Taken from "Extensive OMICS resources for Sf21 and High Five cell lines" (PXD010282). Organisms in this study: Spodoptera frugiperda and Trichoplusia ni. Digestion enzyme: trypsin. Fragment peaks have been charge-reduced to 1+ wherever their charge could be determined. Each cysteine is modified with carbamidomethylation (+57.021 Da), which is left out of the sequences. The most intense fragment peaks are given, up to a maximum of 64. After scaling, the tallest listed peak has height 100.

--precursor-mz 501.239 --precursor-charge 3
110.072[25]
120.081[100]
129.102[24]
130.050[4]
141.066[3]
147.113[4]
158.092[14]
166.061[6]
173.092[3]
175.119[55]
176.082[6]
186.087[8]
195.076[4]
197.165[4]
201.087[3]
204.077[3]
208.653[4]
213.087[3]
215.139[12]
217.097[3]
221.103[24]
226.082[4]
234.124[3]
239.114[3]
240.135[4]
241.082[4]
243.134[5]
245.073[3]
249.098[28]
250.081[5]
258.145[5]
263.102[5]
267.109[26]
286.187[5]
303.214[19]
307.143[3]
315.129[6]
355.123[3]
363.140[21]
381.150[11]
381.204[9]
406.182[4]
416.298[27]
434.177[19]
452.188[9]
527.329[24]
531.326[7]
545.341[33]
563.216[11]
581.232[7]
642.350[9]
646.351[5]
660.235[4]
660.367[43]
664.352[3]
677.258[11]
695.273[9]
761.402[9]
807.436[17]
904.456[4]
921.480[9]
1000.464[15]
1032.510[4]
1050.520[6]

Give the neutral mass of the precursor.
1500.695 Da, from (m/z − 1.00728) × 3.

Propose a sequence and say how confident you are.
1. EHNAENFDELKR, probability 99%

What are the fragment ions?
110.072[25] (immonium H)
120.081[100] (immonium F)
129.102[24] (unassigned)
130.050[4] (unassigned)
141.066[3] (unassigned)
147.113[4] (unassigned)
158.092[14] (y1-NH3)
166.061[6] (unassigned)
173.092[3] (internal AE-CO)
175.119[55] (y1)
176.082[6] (unassigned)
186.087[8] (internal NA)
195.076[4] (unassigned)
197.165[4] (unassigned)
201.087[3] (internal AE)
204.077[3] (unassigned)
208.653[4] (y3++)
213.087[3] (unassigned)
215.139[12] (internal EL-CO)
217.097[3] (unassigned)
221.103[24] (unassigned)
226.082[4] (unassigned)
234.124[3] (unassigned)
239.114[3] (a2)
240.135[4] (unassigned)
241.082[4] (unassigned)
243.134[5] (internal EL)
245.073[3] (unassigned)
249.098[28] (b2-H2O)
250.081[5] (unassigned)
258.145[5] (unassigned)
263.102[5] (internal FD)
267.109[26] (b2)
286.187[5] (y2-NH3)
303.214[19] (y2)
307.143[3] (unassigned)
315.129[6] (internal NAE)
355.123[3] (unassigned)
363.140[21] (b3-H2O)
381.150[11] (b3)
381.204[9] (unassigned)
406.182[4] (unassigned)
416.298[27] (y3)
434.177[19] (b4-H2O)
452.188[9] (b4)
527.329[24] (y4-H2O)
531.326[7] (unassigned)
545.341[33] (y4)
563.216[11] (b5-H2O)
581.232[7] (b5)
642.350[9] (unassigned)
646.351[5] (unassigned)
660.235[4] (unassigned)
660.367[43] (y5)
664.352[3] (unassigned)
677.258[11] (b6-H2O)
695.273[9] (b6)
761.402[9] (unassigned)
807.436[17] (y6)
904.456[4] (y7-NH3)
921.480[9] (y7)
1000.464[15] (unassigned)
1032.510[4] (y8-H2O)
1050.520[6] (y8)

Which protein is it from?
SFRICE_011248 (SFRICE_011248, A0A2H1VV57, Spodoptera frugiperda), residues 288 to 299; it is shared, with other genes numbering 2.

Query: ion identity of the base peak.
At m/z 120.081: immonium F, corresponding to the immonium ion of phenylalanine.

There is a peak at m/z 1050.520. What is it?
The signal at m/z 1050.520 is annotated y8: the last 8 residues (ENFDELKR), charge 1+.